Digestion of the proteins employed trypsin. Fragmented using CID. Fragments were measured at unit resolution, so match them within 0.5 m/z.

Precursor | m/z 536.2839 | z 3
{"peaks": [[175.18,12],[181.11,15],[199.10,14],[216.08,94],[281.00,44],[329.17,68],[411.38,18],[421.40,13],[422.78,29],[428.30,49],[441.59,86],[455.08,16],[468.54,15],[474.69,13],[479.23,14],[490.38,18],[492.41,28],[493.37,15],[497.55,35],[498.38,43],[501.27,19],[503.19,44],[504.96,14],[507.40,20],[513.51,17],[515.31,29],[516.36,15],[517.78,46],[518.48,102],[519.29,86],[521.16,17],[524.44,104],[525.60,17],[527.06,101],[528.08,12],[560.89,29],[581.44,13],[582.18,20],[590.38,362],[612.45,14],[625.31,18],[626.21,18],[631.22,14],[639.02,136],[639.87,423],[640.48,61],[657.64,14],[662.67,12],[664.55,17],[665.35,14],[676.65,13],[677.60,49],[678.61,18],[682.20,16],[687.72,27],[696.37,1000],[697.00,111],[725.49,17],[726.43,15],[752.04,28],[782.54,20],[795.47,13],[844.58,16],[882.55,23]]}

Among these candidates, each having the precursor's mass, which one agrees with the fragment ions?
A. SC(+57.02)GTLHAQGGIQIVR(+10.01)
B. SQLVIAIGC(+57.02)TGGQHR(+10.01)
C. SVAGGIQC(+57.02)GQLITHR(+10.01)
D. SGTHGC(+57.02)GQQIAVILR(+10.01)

Option B. Totals of matched b and y ions: 6 for A, 14 for B, 2 for C and 6 for D.

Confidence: 99%
Explained peaks:
mz,ion
882.55,y8+
441.59,y8++
498.38,y9++
590.38,y11++
639.87,y12++
696.37,y13++
216.08,b2+
329.17,b3+
428.30,b4+
782.54,b8+
524.44,b5-NH3+
525.60,b5-NH3+ isotope